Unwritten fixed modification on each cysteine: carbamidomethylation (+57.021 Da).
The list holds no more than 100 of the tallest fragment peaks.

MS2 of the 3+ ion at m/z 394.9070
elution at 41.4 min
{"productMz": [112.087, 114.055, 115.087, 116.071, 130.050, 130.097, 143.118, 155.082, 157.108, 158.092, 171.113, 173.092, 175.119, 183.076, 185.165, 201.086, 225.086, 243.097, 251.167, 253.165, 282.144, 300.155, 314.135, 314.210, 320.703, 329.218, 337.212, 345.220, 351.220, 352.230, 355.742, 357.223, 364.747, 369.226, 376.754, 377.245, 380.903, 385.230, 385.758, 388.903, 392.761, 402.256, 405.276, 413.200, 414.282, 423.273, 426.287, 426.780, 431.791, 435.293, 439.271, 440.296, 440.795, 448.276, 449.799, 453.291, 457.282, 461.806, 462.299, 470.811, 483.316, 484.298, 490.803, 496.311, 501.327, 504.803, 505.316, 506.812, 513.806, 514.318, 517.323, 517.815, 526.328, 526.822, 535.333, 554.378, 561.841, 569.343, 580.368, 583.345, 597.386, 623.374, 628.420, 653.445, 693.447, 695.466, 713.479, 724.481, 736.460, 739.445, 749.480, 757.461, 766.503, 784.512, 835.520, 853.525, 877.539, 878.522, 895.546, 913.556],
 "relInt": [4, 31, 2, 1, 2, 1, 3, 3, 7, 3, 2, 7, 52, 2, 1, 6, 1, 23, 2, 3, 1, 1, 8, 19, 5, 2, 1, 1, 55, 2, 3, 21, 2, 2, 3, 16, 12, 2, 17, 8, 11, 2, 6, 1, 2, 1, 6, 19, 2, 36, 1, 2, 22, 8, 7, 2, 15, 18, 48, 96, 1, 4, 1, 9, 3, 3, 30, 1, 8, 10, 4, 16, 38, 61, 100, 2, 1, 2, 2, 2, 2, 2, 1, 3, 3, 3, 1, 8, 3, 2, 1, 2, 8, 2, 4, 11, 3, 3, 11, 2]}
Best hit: [Acetyl]-AEAVLRVARR
Estimated confidence: 0.99
Modified residues: acetylation on the N-terminus
Elemental formula: C50H91N19O14
Calculated mass: 1181.6993 Da
Error: -0.1 ppm
Protein match: Persulfide dioxygenase ETHE1, mitochondrial (ETHE1, O95571)
Location: 2-11
Observed mass: 1181.699 Da
Stretches of unproven order: A8-R9
Identified fragments: 112.087: imm. R-NH3 | 114.055: b1+ | 143.118: internal-AV-CO | 157.108: y1-H2O+ | 158.092: y1-NH3+ | 171.113: internal-AV | 173.092: internal-EA-CO | 175.119: y1+ | 183.076: internal-EA-H2O | 201.086: internal-EA | 225.086: b2-H2O+ | 243.097: b2+ | 251.167: y4++ | 282.144: internal-EAV-H2O | 300.155: internal-EAV | 314.135: b3+ | 314.210: y8+++ | 320.703: y5-NH3++ | 329.218: y5++ | 357.223: y9+++ | 377.245: y6-NH3++ | 385.230: y3-NH3+ | 385.758: y6++ | 388.903: precursor-H2O+++ | 402.256: y3+ | 413.200: b4+ | 426.780: y7-NH3++ | 435.293: y7++ | 440.296: internal-AVLR | 462.299: y8-NH3++ | 470.811: y8++ | 483.316: y4-H2O+ | 484.298: y4-NH3+ | 501.327: y4+ | 504.803: b9++ | 526.328: y9-H2O++ | 526.822: y9-NH3++ | 535.333: y9++

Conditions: The biological source of the sample is Homo sapiens. Proteins were cut into peptides with trypsin. MS/MS fragmentation: HCD.